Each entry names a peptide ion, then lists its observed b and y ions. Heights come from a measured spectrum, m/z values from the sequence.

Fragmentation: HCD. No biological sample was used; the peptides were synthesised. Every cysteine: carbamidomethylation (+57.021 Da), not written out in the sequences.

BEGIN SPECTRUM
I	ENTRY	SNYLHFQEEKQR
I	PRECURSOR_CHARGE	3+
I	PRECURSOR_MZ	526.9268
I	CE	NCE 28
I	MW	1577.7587
"m/z","intensità","assegnazione"
"175.119","3","y1"
"202.082","37","b2"
"216.140","1","y3^2"
"280.661","6","y4^2"
"303.178","4","y2"
"365.146","14","b3"
"409.212","2","y6^2"
"431.272","5","y3"
"478.230","1","b4"
"482.746","15","y7^2"
"551.275","73","y8^2"
"560.315","5","y4"
"607.817","53","y9^2"
"615.289","3","b5"
"689.358","100","y5"
"746.371","15","y11^2"
"762.357","2","b6"
"817.416","7","y6"
"964.485","10","y7"
"1019.458","2","b8"
"1101.544","2","y8"
END SPECTRUM

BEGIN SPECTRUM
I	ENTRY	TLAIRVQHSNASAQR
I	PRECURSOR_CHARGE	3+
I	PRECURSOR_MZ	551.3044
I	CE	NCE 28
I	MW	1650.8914
"m/z","intensità","assegnazione"
"215.139","17","b2"
"435.712","7","y8^2"
"460.277","10","b8^2"
"461.247","7","y4"
"503.793","10","b9^2"
"532.284","7","y5"
"560.815","7","b10^2"
"596.333","3","b11^2"
"627.327","7","y11^2"
"646.327","14","y6"
"683.869","14","y12^2"
"719.387","100","y13^2"
"733.359","17","y7"
"775.929","7","y14^2"
"782.488","10","b7"
END SPECTRUM

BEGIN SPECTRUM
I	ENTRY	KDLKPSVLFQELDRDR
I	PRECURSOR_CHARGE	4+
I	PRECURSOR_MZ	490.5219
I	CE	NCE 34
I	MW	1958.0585
"m/z","intensità","assegnazione"
"175.119","34","y1"
"223.627","9","y3^2"
"244.129","4","b2"
"290.146","3","y2"
"291.684","1","b5^2"
"337.683","9","y5^2"
"357.213","10","b3"
"360.181","1","y8^3"
"384.734","2","b7^2"
"397.875","2","y9^3"
"402.204","5","y6^2"
"446.247","9","y3"
"466.233","26","y7^2"
"485.308","9","b4"
"492.260","11","y12^3"
"514.811","1","b9^2"
"534.958","7","y13^3"
"539.767","100","y8^2"
"572.653","1","y14^3"
"596.309","94","y9^2"
"610.995","14","y15^3"
"645.844","24","y10^2"
"669.393","2","b6"
"674.358","2","y5"
"689.360","33","y11^2"
"737.886","85","y12^2"
"768.461","3","b7"
"801.934","4","y13^2"
"803.401","1","y6"
END SPECTRUM

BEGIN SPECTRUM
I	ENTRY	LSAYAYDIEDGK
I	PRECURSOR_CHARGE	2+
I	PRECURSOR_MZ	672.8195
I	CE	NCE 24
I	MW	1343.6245
"m/z","intensità","assegnazione"
"147.113","1","y1"
"201.123","41","b2"
"204.134","10","y2"
"272.160","15","b3"
"319.161","12","y3"
"435.224","14","b4"
"448.204","13","y4"
"455.711","1","y8^2"
"506.261","18","b5"
"537.243","11","y9^2"
"561.288","12","y5"
"572.761","13","y10^2"
"616.278","5","y11^2"
"669.324","5","b6"
"676.315","34","y6"
"784.351","4","b7"
"839.378","87","y7"
"897.435","2","b8"
"910.415","100","y8"
"1026.478","2","b9"
"1073.479","56","y9"
"1141.505","1","b10"
"1144.516","52","y10"
"1231.548","26","y11"
END SPECTRUM